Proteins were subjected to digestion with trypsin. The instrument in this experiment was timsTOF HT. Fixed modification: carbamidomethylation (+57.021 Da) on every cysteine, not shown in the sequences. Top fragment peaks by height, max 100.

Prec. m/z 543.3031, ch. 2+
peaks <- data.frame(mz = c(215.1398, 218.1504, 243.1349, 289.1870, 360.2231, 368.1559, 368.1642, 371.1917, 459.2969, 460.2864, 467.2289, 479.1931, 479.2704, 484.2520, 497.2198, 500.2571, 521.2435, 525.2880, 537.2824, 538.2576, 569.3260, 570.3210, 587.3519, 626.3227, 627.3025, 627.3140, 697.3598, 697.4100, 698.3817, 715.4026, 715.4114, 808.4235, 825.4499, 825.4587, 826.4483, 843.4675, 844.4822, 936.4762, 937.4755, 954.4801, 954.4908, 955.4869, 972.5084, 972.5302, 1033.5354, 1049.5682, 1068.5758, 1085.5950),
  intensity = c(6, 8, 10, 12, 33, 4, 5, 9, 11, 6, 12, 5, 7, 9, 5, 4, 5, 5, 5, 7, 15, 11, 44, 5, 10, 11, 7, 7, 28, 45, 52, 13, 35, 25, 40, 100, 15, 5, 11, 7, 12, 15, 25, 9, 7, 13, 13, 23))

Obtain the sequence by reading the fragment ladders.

Precursor (2+) at m/z 543.3031: neutral mass 1084.592 Da.

Reading the y ions from the C-terminus, with water plus a proton (19.018) as the start:
y2 218.1504: +199.1326 = a gap, perhaps A + K
y3 289.1870: +71.0366 = A
y4 360.2231: +71.0361 = A
y5 459.2969: +99.0738 = V
y6 587.3519: +128.0550 = Q
y7 715.4114: +128.0595 = Q
y8 843.4675: +128.0561 = Q
y9 972.5084: +129.0409 = E
The last y ion falls 113.09 short of MH+, which corresponds to L/I

b series, N-terminal residue first, counted from a proton (1.007):
b2 243.1349: +242.1276 = a gap, perhaps E + L/I, or K + N
b3 371.1917: +128.0568 = Q
b5 627.3140: +256.1223 = a mass that would fit Q + Q

Combined: LEQQQVAA<gap 199.1326>. These steps give only the mass of each gap. L = Leu or Ile.

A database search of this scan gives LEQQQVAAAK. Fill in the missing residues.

Gap 199.1326 -> AK (199.132)
The whole peptide comes to 1084.588 Da, against 1084.592 measured.

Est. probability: 99%
Fragment assignments: y2 +AK (218.1504); y3 +A (289.1870); y4 +A (360.2231); y5 +V (459.2969); y6 +Q (587.3519); y7 +Q (715.4114); y8 +Q (843.4675); y9 +E (972.5084); b2 +LE (243.1349); b3 +Q (371.1917); b5 +QQ (627.3140); y6-NH3 (570.3210); y7-NH3 (698.3817); y8-NH3 (826.4483); y9-H2O (954.4908); y9-NH3 (955.4869); a2 (215.1398); parent (1085.5950); int QQQV (484.2520)